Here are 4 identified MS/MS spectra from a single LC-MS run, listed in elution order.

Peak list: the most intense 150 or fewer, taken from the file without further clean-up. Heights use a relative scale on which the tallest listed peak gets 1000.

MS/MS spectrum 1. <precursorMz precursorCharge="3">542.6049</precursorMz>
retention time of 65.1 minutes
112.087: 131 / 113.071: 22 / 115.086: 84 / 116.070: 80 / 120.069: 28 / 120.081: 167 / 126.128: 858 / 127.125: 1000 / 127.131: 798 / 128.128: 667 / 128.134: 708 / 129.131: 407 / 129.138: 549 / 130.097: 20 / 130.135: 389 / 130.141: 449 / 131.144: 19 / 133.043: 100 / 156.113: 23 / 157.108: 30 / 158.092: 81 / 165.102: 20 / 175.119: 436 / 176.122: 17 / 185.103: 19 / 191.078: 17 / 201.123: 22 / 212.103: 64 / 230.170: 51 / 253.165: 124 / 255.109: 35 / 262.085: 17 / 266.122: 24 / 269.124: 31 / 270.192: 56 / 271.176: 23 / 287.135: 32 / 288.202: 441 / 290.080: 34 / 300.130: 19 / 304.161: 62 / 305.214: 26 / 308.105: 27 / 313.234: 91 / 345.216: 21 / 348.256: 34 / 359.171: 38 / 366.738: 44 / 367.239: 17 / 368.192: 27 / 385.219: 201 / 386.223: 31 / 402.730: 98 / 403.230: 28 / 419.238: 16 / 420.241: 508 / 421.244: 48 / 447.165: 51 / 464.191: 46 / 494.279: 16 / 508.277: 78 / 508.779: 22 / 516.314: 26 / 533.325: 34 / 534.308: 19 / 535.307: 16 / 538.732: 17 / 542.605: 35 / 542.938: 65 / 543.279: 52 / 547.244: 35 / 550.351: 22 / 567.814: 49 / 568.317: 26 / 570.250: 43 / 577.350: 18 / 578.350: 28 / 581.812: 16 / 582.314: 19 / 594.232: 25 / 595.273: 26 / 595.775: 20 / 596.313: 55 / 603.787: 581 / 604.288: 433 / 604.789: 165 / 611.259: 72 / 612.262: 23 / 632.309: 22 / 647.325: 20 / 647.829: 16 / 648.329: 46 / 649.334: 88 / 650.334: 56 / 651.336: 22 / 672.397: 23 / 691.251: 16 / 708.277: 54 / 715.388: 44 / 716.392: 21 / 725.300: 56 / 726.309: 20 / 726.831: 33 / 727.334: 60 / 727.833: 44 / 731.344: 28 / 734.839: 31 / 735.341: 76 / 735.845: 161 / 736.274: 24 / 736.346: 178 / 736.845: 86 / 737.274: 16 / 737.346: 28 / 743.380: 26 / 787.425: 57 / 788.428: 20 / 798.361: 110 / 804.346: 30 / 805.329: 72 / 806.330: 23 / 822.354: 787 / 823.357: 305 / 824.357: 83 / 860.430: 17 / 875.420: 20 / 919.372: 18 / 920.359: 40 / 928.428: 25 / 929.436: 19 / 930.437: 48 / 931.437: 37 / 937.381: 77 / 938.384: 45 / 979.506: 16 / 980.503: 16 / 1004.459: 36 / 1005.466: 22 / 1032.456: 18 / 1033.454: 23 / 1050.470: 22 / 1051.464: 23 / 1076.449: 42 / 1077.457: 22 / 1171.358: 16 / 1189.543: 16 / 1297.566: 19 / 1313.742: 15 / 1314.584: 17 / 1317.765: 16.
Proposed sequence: (tmtpro)-DIRDPNFC(cam)ER
Match confidence: almost certain, 99%
Chemical formula: C62[13C]7H109N19[15N]2O22S | Error: -1.4 ppm | Bond coverage: 9 of 9 | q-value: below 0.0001 | Protein: Laminin subunit beta-1 (LAMB1, P07942) | Location: 388-397
Peaks accounted for:
| m/z | ion |
|---|---|
| 112.087 | Imm-R-NH3 |
| 120.081 | Imm-F |
| 126.128 | reporter |
| 127.125 | reporter |
| 127.131 | reporter |
| 128.128 | reporter |
| 128.134 | reporter |
| 129.131 | reporter |
| 129.138 | reporter |
| 130.135 | reporter |
| 130.141 | reporter |
| 131.144 | reporter |
| 133.043 | Imm-C(cam) |
| 157.108 | y1-H2O |
| 158.092 | y1-NH3 |
| 175.119 | y1 |
| 176.122 | y1 M+1 |
| 212.103 | int(PN) |
| 262.085 | int(C(cam)E-CO) |
| 270.192 | int(IR) |
| 287.135 | y2-NH3 |
| 290.080 | int(C(cam)E) |
| 304.161 | y2 |
| 305.214 | intact tag |
| 308.105 | int(FC(cam)) |
| 345.216 | b3++ |
| 359.171 | int(PNF) |
| 385.219 | int(IRD) |
| 386.223 | int(IRD) M+1 |
| 402.730 | b4++ |
| 403.230 | b4++ M+1 |
| 420.241 | b1 |
| 421.244 | b1 M+1 |
| 447.165 | y3-NH3 |
| 464.191 | y3 |
| 508.277 | b6++ |
| 508.779 | b6++ M+1 |
| 533.325 | b2 |
| 538.732 | y8-NH3++ |
| 542.605 | precursor+++ |
| 542.938 | precursor+++ M+1 |
| 547.244 | y8++ |
| 581.812 | b7++ |
| 582.314 | b7++ M+1 |
| 594.232 | y4-NH3 |
| 595.273 | y9-NH3++ |
| 595.775 | y9-NH3++ M+1 |
| 603.787 | y9++ |
| 604.288 | y9++ M+1 |
| 604.789 | y9++ M+2 |
| 611.259 | y4 |
| 612.262 | y4 M+1 |
| 672.397 | b3-NH3 |
| 708.277 | y5-NH3 |
| 725.300 | y5 |
| 726.309 | y5 M+1 |
| 787.425 | b4-NH3 |
| 788.428 | b4-NH3 M+1 |
| 804.346 | y6-H2O |
| 805.329 | y6-NH3 |
| 806.330 | y6-NH3 M+1 |
| 822.354 | y6 |
| 823.357 | y6 M+1 |
| 824.357 | y6 M+2 |
| 919.372 | y7-H2O |
| 920.359 | y7-NH3 |
| 937.381 | y7 |
| 938.384 | y7 M+1 |
| 1076.449 | y8-NH3 |
| 1077.457 | y8-NH3 M+1 |
| 1189.543 | y9-NH3 |

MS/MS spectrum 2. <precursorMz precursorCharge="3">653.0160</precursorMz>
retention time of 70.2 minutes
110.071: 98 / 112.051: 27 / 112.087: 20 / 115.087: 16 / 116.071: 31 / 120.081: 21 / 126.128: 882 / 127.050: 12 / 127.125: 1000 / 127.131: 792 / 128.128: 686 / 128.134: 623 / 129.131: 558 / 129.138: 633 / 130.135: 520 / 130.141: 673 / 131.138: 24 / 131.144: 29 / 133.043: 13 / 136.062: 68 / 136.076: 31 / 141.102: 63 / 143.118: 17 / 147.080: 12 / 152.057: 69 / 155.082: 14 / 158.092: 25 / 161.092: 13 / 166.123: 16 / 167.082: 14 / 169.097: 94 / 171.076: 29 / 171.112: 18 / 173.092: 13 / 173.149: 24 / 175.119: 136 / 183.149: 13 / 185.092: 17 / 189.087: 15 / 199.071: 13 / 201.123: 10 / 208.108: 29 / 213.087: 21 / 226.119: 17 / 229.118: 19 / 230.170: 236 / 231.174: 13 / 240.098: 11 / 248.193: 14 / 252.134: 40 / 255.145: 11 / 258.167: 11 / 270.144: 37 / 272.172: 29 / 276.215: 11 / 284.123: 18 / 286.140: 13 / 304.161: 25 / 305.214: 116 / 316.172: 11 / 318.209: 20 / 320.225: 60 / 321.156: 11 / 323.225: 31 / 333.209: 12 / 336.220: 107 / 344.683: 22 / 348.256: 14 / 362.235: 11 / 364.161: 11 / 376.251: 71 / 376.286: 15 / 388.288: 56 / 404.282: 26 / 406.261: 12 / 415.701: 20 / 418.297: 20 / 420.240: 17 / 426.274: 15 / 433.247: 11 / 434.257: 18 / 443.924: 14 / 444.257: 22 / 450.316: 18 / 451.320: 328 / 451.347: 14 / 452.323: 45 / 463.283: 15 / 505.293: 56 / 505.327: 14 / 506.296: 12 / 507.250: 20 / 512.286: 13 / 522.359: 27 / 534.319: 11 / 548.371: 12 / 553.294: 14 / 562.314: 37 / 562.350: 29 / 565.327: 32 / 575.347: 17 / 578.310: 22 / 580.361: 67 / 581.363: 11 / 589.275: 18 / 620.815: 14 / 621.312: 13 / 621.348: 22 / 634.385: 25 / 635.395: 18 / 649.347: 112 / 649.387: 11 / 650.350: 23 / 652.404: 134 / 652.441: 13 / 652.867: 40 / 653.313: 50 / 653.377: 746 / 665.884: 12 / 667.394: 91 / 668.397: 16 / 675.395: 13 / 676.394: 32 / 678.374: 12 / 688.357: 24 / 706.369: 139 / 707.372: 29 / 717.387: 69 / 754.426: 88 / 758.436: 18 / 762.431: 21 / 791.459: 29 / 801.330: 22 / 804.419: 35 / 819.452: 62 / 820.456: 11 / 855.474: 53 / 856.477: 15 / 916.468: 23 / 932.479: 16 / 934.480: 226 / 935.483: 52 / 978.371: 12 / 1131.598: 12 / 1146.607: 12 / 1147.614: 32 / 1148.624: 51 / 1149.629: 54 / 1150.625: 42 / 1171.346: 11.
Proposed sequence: (tmtpro)-AEGSGLDPATSSEK(tmtpro)
Match confidence: almost certain, 99%
Chemical formula: C70[13C]14H139N17[15N]4O31 | Error: -1.8 ppm | Bond coverage: 12 of 13 | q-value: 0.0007 | Protein: Anoctamin-8 (ANO8, Q9HCE9) | Location: 932-945
Peaks accounted for:
| m/z | ion |
|---|---|
| 126.128 | reporter |
| 127.125 | reporter |
| 127.131 | reporter |
| 128.128 | reporter |
| 128.134 | reporter |
| 129.131 | reporter |
| 129.138 | reporter |
| 130.135 | reporter |
| 130.141 | reporter |
| 131.138 | reporter |
| 131.144 | reporter |
| 252.134 | int(PAT-H2O) |
| 270.144 | int(PAT) |
| 284.123 | int(DPA) |
| 286.140 | int(GLD) |
| 305.214 | intact tag |
| 348.256 | a1 |
| 376.251 | b1 |
| 451.320 | y1 |
| 452.323 | y1 M+1 |
| 505.293 | b2 |
| 506.296 | b2 M+1 |
| 512.286 | y7++ |
| 534.319 | a3 |
| 562.314 | b3 |
| 562.350 | y2-H2O |
| 580.361 | y2 |
| 581.363 | y2 M+1 |
| 621.348 | a4 |
| 649.347 | b4 |
| 649.387 | y3-H2O |
| 650.350 | b4 M+1 |
| 667.394 | y3 |
| 668.397 | y3 M+1 |
| 678.374 | a5 |
| 688.357 | b5-H2O |
| 706.369 | b5 |
| 707.372 | b5 M+1 |
| 754.426 | y4 |
| 791.459 | a6 |
| 819.452 | b6 |
| 820.456 | b6 M+1 |
| 855.474 | y5 |
| 856.477 | y5 M+1 |
| 916.468 | b7-H2O |
| 934.480 | b7 |
| 935.483 | b7 M+1 |

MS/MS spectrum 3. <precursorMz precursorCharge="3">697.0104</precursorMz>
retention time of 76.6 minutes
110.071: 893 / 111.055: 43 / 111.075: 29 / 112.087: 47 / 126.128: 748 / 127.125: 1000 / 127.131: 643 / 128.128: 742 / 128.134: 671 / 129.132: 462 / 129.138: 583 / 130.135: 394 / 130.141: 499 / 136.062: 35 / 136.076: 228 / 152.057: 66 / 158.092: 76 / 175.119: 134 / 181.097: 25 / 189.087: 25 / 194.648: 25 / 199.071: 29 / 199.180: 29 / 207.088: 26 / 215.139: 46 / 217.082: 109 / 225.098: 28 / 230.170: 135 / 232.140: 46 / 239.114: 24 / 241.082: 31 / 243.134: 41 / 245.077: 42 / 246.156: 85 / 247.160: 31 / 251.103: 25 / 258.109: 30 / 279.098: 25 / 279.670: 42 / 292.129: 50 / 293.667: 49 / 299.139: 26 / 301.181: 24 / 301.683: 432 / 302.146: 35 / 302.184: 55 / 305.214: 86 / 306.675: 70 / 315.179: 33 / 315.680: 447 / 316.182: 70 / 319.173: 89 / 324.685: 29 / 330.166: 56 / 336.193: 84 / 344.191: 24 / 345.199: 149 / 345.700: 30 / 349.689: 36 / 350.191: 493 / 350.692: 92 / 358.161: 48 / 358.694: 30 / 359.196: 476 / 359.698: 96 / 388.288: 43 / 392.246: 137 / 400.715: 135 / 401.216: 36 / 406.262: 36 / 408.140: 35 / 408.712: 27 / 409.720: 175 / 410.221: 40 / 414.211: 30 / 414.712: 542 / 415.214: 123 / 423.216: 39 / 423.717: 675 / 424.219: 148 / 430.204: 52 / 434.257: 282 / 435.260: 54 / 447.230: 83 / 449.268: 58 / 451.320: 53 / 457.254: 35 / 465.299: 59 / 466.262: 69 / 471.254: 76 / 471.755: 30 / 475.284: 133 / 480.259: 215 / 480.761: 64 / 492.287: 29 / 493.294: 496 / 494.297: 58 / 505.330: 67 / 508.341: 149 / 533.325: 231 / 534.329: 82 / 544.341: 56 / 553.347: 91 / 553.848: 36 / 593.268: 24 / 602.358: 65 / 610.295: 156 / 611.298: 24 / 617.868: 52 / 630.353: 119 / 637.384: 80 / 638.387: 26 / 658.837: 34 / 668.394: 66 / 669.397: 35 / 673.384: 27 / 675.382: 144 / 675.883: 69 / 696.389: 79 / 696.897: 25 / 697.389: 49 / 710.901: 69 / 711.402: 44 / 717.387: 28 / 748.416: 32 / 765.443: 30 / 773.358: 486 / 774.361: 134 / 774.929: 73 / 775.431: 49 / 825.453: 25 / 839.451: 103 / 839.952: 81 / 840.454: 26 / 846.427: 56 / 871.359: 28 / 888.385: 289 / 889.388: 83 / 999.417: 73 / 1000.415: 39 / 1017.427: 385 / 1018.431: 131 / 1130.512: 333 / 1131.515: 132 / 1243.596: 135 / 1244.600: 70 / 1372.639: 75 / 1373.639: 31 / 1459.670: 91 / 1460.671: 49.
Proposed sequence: (tmtpro)-STHSELLEDYYQSGR
Match confidence: almost certain, 99%
Chemical formula: C84[13C]7H138N22[15N]2O32 | Error: +0.4 ppm | Bond coverage: 14 of 14 | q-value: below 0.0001 | Protein: ATP-binding cassette sub-family D member 3 (ABCD3, P28288) | Location: 348-362
Peaks accounted for:
| m/z | ion |
|---|---|
| 110.071 | Imm-H |
| 111.075 | Imm-H M+1 |
| 112.087 | Imm-R-NH3 |
| 126.128 | reporter |
| 127.125 | reporter |
| 127.131 | reporter |
| 128.128 | reporter |
| 128.134 | reporter |
| 129.132 | reporter |
| 129.138 | reporter |
| 130.135 | reporter |
| 130.141 | reporter |
| 136.076 | Imm-Y |
| 158.092 | y1-NH3 |
| 175.119 | y1 |
| 189.087 | int(SE-CO) |
| 199.071 | int(SE-H2O) |
| 207.088 | int(HS-H2O) |
| 215.139 | int(EL-CO) |
| 217.082 | int(SE) |
| 225.098 | int(HS) |
| 232.140 | y2 |
| 239.114 | int(TH) |
| 243.134 | int(EL) |
| 245.077 | int(ED) |
| 251.103 | int(DY-CO) |
| 279.098 | int(DY) |
| 292.129 | int(YQ) |
| 302.146 | y3-NH3 |
| 305.214 | intact tag |
| 306.675 | b3-H2O++ |
| 315.680 | b3++ |
| 316.182 | b3++ M+1 |
| 319.173 | y3 |
| 330.166 | int(SEL) |
| 350.191 | b4-H2O++ |
| 350.692 | b4-H2O++ M+1 |
| 358.161 | int(LED) |
| 359.196 | b4++ |
| 359.698 | b4++ M+1 |
| 392.246 | b1 |
| 408.140 | int(EDY) |
| 414.712 | b5-H2O++ |
| 415.214 | b5-H2O++ M+1 |
| 423.717 | b5++ |
| 424.219 | b5++ M+1 |
| 430.204 | y4-NH3 |
| 447.230 | y4 |
| 465.299 | a2 |
| 471.254 | b6-H2O++ |
| 471.755 | b6-H2O++ M+1 |
| 475.284 | b2-H2O |
| 480.259 | b6++ |
| 480.761 | b6++ M+1 |
| 493.294 | b2 |
| 494.297 | b2 M+1 |
| 593.268 | y5-NH3 |
| 602.358 | a3 |
| 610.295 | y5 |
| 611.298 | y5 M+1 |
| 630.353 | b3 |
| 658.837 | b9++ |
| 717.387 | b4 |
| 773.358 | y6 |
| 774.361 | y6 M+1 |
| 846.427 | b5 |
| 871.359 | y7-NH3 |
| 888.385 | y7 |
| 889.388 | y7 M+1 |
| 999.417 | y8-H2O |
| 1000.415 | y8-H2O M+1 |
| 1017.427 | y8 |
| 1018.431 | y8 M+1 |
| 1130.512 | y9 |
| 1131.515 | y9 M+1 |
| 1243.596 | y10 |
| 1244.600 | y10 M+1 |
| 1372.639 | y11 |
| 1373.639 | y11 M+1 |
| 1459.670 | y12 |
| 1460.671 | y12 M+1 |

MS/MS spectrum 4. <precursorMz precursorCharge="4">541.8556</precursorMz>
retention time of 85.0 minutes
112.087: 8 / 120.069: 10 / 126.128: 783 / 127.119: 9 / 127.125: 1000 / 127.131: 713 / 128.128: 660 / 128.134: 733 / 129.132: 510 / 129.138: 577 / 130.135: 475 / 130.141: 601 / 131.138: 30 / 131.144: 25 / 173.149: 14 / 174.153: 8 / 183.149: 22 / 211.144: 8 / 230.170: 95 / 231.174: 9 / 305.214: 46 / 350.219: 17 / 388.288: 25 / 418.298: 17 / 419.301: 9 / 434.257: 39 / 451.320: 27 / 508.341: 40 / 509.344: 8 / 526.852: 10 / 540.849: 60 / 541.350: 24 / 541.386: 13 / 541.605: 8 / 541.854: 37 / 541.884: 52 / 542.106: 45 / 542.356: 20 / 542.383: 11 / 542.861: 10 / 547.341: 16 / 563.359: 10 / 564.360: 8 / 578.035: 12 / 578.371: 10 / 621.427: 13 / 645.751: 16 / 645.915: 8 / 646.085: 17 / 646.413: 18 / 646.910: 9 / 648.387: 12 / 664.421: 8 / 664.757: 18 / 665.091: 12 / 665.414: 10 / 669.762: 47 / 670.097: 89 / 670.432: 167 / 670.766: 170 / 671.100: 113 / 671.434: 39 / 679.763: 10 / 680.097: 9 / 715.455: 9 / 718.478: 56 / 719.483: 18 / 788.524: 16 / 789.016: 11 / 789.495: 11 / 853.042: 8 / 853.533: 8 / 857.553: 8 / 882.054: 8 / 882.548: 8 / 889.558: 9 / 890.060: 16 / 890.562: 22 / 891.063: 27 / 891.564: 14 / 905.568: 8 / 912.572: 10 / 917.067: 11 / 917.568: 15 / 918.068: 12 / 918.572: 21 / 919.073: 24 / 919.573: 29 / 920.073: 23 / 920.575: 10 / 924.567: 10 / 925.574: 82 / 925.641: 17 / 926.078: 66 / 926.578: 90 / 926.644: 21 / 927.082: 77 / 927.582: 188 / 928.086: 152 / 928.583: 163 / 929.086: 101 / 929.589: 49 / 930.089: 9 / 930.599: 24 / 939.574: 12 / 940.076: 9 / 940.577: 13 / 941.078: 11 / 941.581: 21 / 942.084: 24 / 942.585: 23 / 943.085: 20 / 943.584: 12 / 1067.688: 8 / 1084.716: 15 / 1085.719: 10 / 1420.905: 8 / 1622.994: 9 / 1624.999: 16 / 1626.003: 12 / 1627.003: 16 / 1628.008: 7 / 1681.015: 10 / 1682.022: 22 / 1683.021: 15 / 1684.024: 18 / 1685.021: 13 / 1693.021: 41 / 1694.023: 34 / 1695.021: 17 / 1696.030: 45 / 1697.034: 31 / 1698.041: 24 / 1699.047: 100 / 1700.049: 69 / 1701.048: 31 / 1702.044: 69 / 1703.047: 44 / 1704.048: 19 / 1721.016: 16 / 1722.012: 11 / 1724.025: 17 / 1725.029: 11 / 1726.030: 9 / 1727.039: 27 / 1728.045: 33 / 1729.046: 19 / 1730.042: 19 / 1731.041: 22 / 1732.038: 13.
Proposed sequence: (tmtpro)-EITK(tmtpro)PLRPLGK(tmtpro)
Match confidence: highly likely, 90%
Chemical formula: C81[13C]21H177N19[15N]6O24 | Error: +0.4 ppm | Bond coverage: 9 of 10 | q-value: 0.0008 | Protein: Eukaryotic translation initiation factor 4 gamma 1 (EIF4G1, Q04637) | Location: 1361-1371
Peaks accounted for:
| m/z | ion |
|---|---|
| 112.087 | Imm-R-NH3 |
| 126.128 | reporter |
| 127.119 | reporter |
| 127.125 | reporter |
| 127.131 | reporter |
| 128.128 | reporter |
| 128.134 | reporter |
| 129.132 | reporter |
| 129.138 | reporter |
| 130.135 | reporter |
| 130.141 | reporter |
| 131.138 | reporter |
| 131.144 | reporter |
| 305.214 | intact tag |
| 434.257 | b1 |
| 451.320 | y1 |
| 508.341 | y2 |
| 509.344 | y2 M+1 |
| 541.854 | precursor++++ |
| 542.106 | precursor++++ M+1 |
| 542.356 | precursor++++ M+2 |
| 547.341 | b2 |
| 621.427 | y3 |
| 645.915 | b6++ |
| 648.387 | b3 |
| 715.455 | b7-NH3++ |
| 718.478 | y4 |
| 719.483 | y4 M+1 |
| 857.553 | b10++ |
| 1067.688 | y7-NH3 |
| 1084.716 | y7 |
| 1085.719 | y7 M+1 |

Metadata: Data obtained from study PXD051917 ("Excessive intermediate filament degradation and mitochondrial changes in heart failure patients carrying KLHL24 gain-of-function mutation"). The sample originates from Homo sapiens. Proteins were proteolysed with trypsin. How were the spectra acquired? On Orbitrap Exploris 480, using HCD.